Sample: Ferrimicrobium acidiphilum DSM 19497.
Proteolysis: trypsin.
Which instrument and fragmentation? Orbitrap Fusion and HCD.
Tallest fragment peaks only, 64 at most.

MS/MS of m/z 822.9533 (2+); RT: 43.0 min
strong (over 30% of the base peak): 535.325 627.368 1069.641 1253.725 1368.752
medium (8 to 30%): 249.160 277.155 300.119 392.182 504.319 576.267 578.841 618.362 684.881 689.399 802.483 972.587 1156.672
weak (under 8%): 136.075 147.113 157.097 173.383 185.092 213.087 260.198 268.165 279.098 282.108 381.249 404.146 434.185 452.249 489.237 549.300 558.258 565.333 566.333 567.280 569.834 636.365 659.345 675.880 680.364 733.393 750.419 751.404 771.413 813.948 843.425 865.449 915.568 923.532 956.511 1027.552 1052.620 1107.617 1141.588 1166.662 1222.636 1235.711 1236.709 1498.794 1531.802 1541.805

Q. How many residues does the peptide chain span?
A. A total of 15 residues.

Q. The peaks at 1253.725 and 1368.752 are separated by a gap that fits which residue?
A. That is a gap of 115.027, so it matches aspartate (D) (residue mass 115.027).

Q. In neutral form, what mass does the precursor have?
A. 1643.892 Da [(m/z − 1.00728) × 2].

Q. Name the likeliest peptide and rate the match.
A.
#1 LYDPSPGLLANPFLK: firm, 99%

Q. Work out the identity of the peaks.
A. 136.075 -> Imm-Y, 147.113 -> y1, 157.097 -> internal PS-CO, 185.092 -> internal PS, 213.087 -> internal DP, 249.160 -> a2, 260.198 -> y2, 268.165 -> internal PGL, 277.155 -> b2, 279.098 -> internal YD, 282.108 -> internal DPS-H2O, 300.119 -> internal DPS, 381.249 -> internal PGLL, 392.182 -> b3, 452.249 -> internal PSPGL, 489.237 -> b4, 504.319 -> y4, 535.325 -> y10 2+, 558.258 -> b5-H2O, 565.333 -> internal PSPGLL, 566.333 -> internal PGLLAN, 569.834 -> y11-H2O 2+, 576.267 -> b5, 578.841 -> y11 2+, 618.362 -> y5, 627.368 -> y12 2+, 675.880 -> y13-H2O 2+, 684.881 -> y13 2+, 689.399 -> y6, 802.483 -> y7, 813.948 -> parent-H2O 2+, 843.425 -> b8, 915.568 -> y8, 956.511 -> b9, 972.587 -> y9, 1027.552 -> b10, 1052.620 -> y10-NH3, 1069.641 -> y10, 1141.588 -> b11, 1156.672 -> y11, 1235.711 -> y12-H2O, 1236.709 -> y12-NH3, 1253.725 -> y12, 1368.752 -> y13, 1498.794 -> b14